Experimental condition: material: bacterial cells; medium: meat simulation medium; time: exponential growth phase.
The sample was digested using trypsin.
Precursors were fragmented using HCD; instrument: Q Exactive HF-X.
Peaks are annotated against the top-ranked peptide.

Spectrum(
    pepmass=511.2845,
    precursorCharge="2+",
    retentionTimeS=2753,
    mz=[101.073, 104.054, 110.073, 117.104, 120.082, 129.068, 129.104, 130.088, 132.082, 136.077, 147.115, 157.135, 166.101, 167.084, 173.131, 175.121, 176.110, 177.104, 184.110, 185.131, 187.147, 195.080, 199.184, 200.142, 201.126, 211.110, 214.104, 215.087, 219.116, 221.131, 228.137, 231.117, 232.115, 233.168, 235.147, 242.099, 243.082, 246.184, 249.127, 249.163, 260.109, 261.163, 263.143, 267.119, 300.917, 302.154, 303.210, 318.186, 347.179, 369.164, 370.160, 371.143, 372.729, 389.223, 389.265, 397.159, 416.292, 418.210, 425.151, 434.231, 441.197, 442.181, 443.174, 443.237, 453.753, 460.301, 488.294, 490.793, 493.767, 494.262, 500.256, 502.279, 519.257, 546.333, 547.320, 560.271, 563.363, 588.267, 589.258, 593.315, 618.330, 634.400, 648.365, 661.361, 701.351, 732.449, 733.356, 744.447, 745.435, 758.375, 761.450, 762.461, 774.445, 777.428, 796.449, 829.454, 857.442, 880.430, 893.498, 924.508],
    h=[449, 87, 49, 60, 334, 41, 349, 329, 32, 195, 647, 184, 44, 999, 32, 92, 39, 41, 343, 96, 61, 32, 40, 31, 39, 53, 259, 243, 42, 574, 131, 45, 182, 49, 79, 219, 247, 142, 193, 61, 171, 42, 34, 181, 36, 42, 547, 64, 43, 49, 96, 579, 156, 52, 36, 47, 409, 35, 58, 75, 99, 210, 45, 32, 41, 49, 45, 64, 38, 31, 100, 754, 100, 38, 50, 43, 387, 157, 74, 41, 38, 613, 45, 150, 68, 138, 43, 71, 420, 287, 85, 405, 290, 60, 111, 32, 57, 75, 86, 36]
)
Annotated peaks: 147.115 (y1 +K) | 246.184 (y2 +V) | 303.210 (y3 +G) | 416.292 (y4 +L) | 563.363 (y5 +F) | 634.400 (y6 +A) | 762.461 (y7 +Q) | 893.498 (y8 +M) | 260.109 (b2 +QM) | 129.104 (y1-H2O) | 130.088 (y1-NH3) | 546.333 (y5-NH3) | 745.435 (y7-NH3) | 242.099 (b2-H2O) | 243.082 (b2-NH3) | 370.160 (b3-H2O) | 371.143 (b3-NH3) | 441.197 (b4-H2O) | 442.181 (b4-NH3) | 588.267 (b5-H2O) | 701.351 (b6-H2O) | 758.375 (b7-H2O) | 857.442 (b8-H2O) | 101.073 (a1) | 232.115 (a2) | 502.279 (prec-H2O^2+) | 219.116 (AF internal) | 233.168 (FL-CO internal) | 261.163 (FL internal) | 318.186 (FLG internal) | 347.179 (QAF internal) | 389.223 (AFLG internal) | 104.054 (Imm-M) | 120.082 (Imm-F)
Top candidate: QMQAFLGVK [near certain, 99%]
PTMs: none
Molecular formula: C46H76N12O12S
Precursor mass error: +11.5 ppm
Explained intensity: 56%
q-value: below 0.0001
Protein: Extracellular solute-binding protein (C122C_0553, A0A9Q3XTF9)
Protein positions: 286-294
Species: Leuconostoc gasicomitatum
Neutral mass: 1020.554 Da
Residues the ladder does not order: none